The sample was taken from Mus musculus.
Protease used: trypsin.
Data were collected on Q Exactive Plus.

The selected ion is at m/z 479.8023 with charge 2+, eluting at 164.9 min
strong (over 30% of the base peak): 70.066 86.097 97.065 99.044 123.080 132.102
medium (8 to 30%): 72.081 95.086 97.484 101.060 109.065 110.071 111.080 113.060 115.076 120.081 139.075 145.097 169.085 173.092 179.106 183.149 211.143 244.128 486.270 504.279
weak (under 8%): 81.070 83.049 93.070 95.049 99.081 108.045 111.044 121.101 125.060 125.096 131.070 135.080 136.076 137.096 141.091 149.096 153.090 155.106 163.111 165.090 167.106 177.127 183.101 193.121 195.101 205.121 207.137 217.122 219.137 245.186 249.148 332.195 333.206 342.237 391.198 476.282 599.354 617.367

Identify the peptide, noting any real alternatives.
TAAFLLPIL, 0.90; else TAAFLIPLL, 0.10

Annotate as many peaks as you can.
132.102 = y1 | 245.186 = y2 | 342.237 = y3 | 173.092 = b2 | 244.128 = b3 | 391.198 = b4 | 504.279 = b5 | 617.367 = b6 | 486.270 = b5-18 | 599.354 = b6-18 | 145.097 = a2 | 183.149 = internal-LP-28 | 211.143 = internal-LP | 332.195 = internal-AFL | 70.066 = P immonium | 86.097 = L/I immonium | 120.081 = F immonium

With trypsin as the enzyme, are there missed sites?
No site was missed.

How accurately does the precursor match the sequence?
From the calculated m/z, 479.8022, an error of +0.1 ppm follows.